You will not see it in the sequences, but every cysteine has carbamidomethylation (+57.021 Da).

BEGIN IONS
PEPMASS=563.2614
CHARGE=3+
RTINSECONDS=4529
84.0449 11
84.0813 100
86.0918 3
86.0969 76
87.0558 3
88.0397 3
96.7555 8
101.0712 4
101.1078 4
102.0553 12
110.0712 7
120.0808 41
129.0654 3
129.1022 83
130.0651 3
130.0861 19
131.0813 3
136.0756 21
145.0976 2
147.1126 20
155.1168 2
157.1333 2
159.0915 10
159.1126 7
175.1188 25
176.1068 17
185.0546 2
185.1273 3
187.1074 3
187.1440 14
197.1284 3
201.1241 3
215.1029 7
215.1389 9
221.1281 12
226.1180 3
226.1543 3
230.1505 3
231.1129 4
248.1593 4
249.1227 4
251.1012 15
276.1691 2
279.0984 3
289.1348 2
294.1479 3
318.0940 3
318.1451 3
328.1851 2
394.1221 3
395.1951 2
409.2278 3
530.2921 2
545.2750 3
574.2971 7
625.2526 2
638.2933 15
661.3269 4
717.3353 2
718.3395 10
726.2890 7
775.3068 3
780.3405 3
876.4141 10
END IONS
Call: KDSDAEEFKGWM(+15.99)TK - 0.90
Elemental formula: C73H110N18O26S; Precursor mass error: +3.8 ppm; Backbone bonds with an ion: 6 of 13; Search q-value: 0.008; Protein: Protein disulfide-isomerase (TRIADDRAFT_52862, B3RMN2); Position in protein: 189-202; Neutral mass: 1686.762 Da; Residues the ladder does not order: D2-E7, F8-K9, G10-W11
Interpreted peaks:
147.1126  y1
248.1593  y2
395.1951  y3
638.2933  y5
780.3405  y13++
775.3068  b7
129.1022  y1-H2O
130.0861  y1-NH3
230.1505  y2-H2O
574.2971  y5-CH4SO
226.1180  b2-H2O
101.1078  a1
84.0449  imm(E-H2O)
84.0813  imm(K-NH3)
88.0397  imm(D)
102.0553  imm(E)
120.0808  imm(F)
159.0915  imm(W)

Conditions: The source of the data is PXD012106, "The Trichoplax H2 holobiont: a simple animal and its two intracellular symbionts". The sample was obtained from Trichoplax sp. H2. Sample conditions: material: whole animals. Protease: trypsin. Fragmentation: HCD; instrument: Q Exactive.